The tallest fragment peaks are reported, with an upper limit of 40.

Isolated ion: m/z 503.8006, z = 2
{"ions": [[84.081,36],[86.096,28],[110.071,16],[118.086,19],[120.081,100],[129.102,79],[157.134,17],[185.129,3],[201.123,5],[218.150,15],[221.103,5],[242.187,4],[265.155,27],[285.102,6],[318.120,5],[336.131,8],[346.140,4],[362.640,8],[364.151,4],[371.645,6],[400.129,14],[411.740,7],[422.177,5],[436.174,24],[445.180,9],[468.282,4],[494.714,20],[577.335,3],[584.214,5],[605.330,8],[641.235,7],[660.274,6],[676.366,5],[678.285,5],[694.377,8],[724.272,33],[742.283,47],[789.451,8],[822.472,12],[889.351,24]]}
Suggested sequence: ALKESFIKA (0.99)
Elemental formula: C47H79N11O13
Calculated monoisotopic mass: 1005.5859 Da
Precursor mass error: +0.8 ppm
Bonds covered: 6 of 8
From protein: L-aminoadipate-semialdehyde dehydrogenase-phosphopantetheinyl transferase (AASDHPPT, Q9NRN7)
Protein positions: 178-186
Taxon: Homo sapiens
Order taken from the database: E4-S5, K8-A9
Ions assigned:
ion	m/z
y2	218.150
y6	694.377
y7	822.472
y7 2+	411.740
y8 2+	468.282
b2	185.129
b5 2+	265.155
b6	676.366
b7	789.451
y2-NH3	201.123
a2	157.134
ESF-H2O internal	346.140
ESF internal	364.151
Imm-K-NH3	84.081
Imm-L/I	86.096
Imm-F	120.081
Probably co-isolated: HM(ox)DPSGTFV [z=2] - y1 118.086, b2 285.102, b3 400.129, b5 584.214, b6 641.235, b7 742.283, b8 889.351

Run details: Organism(s): Homo sapiens. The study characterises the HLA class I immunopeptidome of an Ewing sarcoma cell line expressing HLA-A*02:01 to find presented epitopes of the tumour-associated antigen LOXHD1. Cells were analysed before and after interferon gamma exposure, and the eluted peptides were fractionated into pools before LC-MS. Experimental condition: run type: fraction series; strain: SK-N-MC expressing HLA-A*02:01; material: cells; health: Ewing sarcoma; treatment: interferon gamma; dose: 100 IU/mL; time: 24 h; extract: HLA class I peptides (bb7.2 immunoprecipitation); fraction: 7. Note that the peptides were measured with no protease digestion. Acquired on Orbitrap Fusion with HCD.